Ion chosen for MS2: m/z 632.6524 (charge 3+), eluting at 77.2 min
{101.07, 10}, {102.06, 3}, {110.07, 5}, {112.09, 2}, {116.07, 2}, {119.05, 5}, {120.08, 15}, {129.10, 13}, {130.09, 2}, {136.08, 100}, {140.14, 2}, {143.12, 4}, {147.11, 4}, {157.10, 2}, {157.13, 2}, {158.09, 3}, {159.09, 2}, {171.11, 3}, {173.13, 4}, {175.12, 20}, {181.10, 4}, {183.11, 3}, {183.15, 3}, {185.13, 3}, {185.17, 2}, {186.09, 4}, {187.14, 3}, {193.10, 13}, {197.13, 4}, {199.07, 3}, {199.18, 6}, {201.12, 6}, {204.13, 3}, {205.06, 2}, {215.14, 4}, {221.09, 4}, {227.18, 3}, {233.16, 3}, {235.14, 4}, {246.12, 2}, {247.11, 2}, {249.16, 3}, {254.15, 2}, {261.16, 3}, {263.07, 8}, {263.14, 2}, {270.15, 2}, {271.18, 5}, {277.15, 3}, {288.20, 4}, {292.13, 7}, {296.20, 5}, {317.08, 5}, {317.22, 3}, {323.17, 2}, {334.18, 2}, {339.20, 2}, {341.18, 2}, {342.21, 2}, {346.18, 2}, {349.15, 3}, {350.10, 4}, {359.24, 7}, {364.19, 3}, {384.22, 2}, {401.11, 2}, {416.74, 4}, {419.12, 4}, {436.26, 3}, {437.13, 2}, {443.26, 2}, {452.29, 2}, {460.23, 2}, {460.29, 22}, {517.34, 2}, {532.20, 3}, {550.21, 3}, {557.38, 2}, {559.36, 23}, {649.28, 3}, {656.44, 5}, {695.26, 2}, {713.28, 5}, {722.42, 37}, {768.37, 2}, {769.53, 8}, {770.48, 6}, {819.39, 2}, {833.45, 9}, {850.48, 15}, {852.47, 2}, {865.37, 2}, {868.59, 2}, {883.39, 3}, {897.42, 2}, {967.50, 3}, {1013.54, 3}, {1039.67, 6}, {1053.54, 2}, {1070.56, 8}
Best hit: M[+15.9949]DSSLYLGYQYVTALR (fairly high)
Formula: C85H130N20O27S; Explained intensity: 69%; Bond coverage: 14 of 15; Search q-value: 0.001
Annotation: y(1) +R = 175.12, y(2) +L = 288.20, y(3) +A = 359.24, y(4) +T = 460.29, y(5) +V = 559.36, y(6) +Y = 722.42, y(7) +Q = 850.48, y(8) +Y = 1013.54, y(9) +G = 1070.56, b(2) +M[+15.9949]D = 263.07, b(3) +S = 350.10, b(4) +S = 437.13, b(5) +L = 550.21, b(6) +Y = 713.28, b(8) +LG = 883.39, y(1)-NH3 = 158.09, y(2)-NH3 = 271.18, y(3)-NH3 = 342.21, y(4)-NH3 = 443.26, y(7)-NH3 = 833.45, y(7)-H2O(2+) = 416.74, y(9)-NH3 = 1053.54, b(2)-CH4SO = 199.07, b(4)-H2O = 419.12, b(5)-H2O = 532.20, b(6)-CH4SO = 649.28, b(8)-CH4SO = 819.39, b(8)-H2O = 865.37, int(LG-CO) = 143.12, int(AL-CO) = 157.13, int(LG) = 171.11, int(SL-CO) = 173.13, int(SL-H2O) = 183.11, int(AL) = 185.13, int(GY-CO) = 193.10, int(SL) = 201.12, int(GY) = 221.09, int(YV-CO) = 235.14, int(LY-CO) = 249.16, int(YV) = 263.14, int(LY) = 277.15, int(YQ) = 292.13, int(YLG) = 334.18, int(SLY-H2O) = 346.18, int(GYQ) = 349.15, int(SLY) = 364.19, immonium Q = 101.07, immonium R-NH3 = 112.09, immonium Y = 136.08

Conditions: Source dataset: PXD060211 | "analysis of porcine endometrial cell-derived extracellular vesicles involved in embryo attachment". Material from Sus scrofa domesticus was analysed. Recorded for this sample: strain: primary endometrial cells; material: extracellular vesicles from cell culture medium; medium: DMEM without fetal bovine serum. Protein digestion was performed with trypsin. Spectra were acquired on Q Exactive.